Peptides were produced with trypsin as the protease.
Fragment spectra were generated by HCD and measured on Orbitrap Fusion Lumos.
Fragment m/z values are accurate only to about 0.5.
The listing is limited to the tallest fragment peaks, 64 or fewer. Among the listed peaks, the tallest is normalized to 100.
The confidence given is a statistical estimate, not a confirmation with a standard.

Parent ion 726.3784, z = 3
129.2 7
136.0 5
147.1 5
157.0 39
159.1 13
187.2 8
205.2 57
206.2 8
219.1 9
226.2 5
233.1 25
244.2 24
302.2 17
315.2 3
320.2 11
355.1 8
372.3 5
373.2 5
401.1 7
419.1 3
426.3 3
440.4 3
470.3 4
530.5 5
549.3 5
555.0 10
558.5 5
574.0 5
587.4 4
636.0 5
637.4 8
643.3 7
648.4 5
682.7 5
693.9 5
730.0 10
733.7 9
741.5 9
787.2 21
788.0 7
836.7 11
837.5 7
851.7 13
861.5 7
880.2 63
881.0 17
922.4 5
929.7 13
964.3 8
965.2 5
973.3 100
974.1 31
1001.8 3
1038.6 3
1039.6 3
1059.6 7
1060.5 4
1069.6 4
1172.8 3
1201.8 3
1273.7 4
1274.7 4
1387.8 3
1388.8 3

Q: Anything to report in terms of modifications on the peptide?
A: No modification to report.

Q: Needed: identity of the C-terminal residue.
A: K, lysine.

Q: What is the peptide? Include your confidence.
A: TMSVSVDALTIHNHLWQPK - 99%

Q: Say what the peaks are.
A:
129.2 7 y1-H2O
136.0 5 n/a
147.1 5 y1
157.0 39 n/a
159.1 13 immonium W
187.2 8 n/a
205.2 57 a2
206.2 8 n/a
219.1 9 n/a
226.2 5 y2-H2O
233.1 25 b2
244.2 24 y2
302.2 17 b3-H2O
315.2 3 n/a
320.2 11 b3
355.1 8 y3-NH3
372.3 5 y3
373.2 5 n/a
401.1 7 n/a
419.1 3 b4
426.3 3 n/a
440.4 3 n/a
470.3 4 n/a
530.5 5 n/a
549.3 5 n/a
555.0 10 n/a
558.5 5 n/a
574.0 5 n/a
587.4 4 n/a
636.0 5 n/a
637.4 8 y10^2
643.3 7 n/a
648.4 5 n/a
682.7 5 n/a
693.9 5 y11^2
730.0 10 n/a
733.7 9 n/a
741.5 9 n/a
787.2 21 y13^2
788.0 7 n/a
836.7 11 y14^2
837.5 7 n/a
851.7 13 n/a
861.5 7 n/a
880.2 63 y15^2
881.0 17 n/a
922.4 5 y7
929.7 13 y16^2
964.3 8 n/a
965.2 5 n/a
973.3 100 y17^2
974.1 31 n/a
1001.8 3 n/a
1038.6 3 y18^2
1039.6 3 n/a
1059.6 7 y8
1060.5 4 y8 iso1
1069.6 4 n/a
1172.8 3 y9
1201.8 3 n/a
1273.7 4 y10
1274.7 4 n/a
1387.8 3 n/a
1388.8 3 n/a